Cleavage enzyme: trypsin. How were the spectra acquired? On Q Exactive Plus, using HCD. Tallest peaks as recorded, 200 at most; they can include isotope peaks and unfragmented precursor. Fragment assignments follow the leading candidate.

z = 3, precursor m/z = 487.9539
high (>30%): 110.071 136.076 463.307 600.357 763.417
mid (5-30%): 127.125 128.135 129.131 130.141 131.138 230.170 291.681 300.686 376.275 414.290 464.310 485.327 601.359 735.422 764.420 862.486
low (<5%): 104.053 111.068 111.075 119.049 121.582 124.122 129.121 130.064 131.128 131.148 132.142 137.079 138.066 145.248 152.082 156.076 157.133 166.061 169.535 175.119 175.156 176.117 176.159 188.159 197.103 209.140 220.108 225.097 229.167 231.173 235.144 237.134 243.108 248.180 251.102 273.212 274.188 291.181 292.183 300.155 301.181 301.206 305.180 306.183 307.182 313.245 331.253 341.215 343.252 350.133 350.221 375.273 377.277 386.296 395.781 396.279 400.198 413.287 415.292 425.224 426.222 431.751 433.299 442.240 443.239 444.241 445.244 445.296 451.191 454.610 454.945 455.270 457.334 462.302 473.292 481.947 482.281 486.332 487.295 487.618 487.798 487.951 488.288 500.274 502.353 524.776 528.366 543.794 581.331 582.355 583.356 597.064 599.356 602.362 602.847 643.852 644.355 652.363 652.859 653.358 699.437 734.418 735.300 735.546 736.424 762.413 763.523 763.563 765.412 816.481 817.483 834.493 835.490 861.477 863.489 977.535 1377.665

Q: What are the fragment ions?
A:
376.275	y1
463.307	y2
300.686	y3^2+
699.437	y4
350.221	y4^2+
431.751	y5^2+
581.331	y8^2+
301.206	b1
414.290	b2
485.327	b3
600.357	b4
763.417	b5
862.486	b6
500.274	b7^2+
543.794	b8^2+
445.296	y2-H2O
582.355	y3-H2O
291.681	y3-H2O^2+
341.215	y4-H2O^2+
273.212	a1
386.296	a2
457.334	a3
735.422	a5
834.493	a6
481.947	prec-H2O^3+
487.951	prec^3+
197.103	int(HS-CO)
209.140	int(VH-CO)
225.097	int(HS)
237.134	int(VH)
300.155	int(LAD)
350.133	int(ADY)
400.198	int(YVH)
110.071	immonium H
136.076	immonium Y
230.170	intact tag
127.125	reporter ion
128.135	reporter ion
129.131	reporter ion
130.141	reporter ion
131.138	reporter ion
131.148	reporter ion
111.075	immonium H M+1
132.142	reporter ion M+1
137.079	immonium Y M+1
231.173	intact tag M+1
292.183	y3-H2O^2+ M+1
377.277	y1 M+1
415.292	b2 M+1
464.310	y2 M+1
482.281	prec-H2O^3+ M+1
486.332	b3 M+1
488.288	prec^3+ M+1
583.356	y3-H2O M+1
601.359	b4 M+1
602.362	b4 M+2
736.424	a5 M+1
764.420	b5 M+1
835.490	a6 M+1
863.489	b6 M+1

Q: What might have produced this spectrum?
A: (tmt)-ALADYVHSK(tmt) (secure, 99%)

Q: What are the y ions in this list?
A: y1, y2, y3, y4, y5 and y8.

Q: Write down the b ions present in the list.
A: b1, b2, b3, b4, b5, b6, b7 and b8.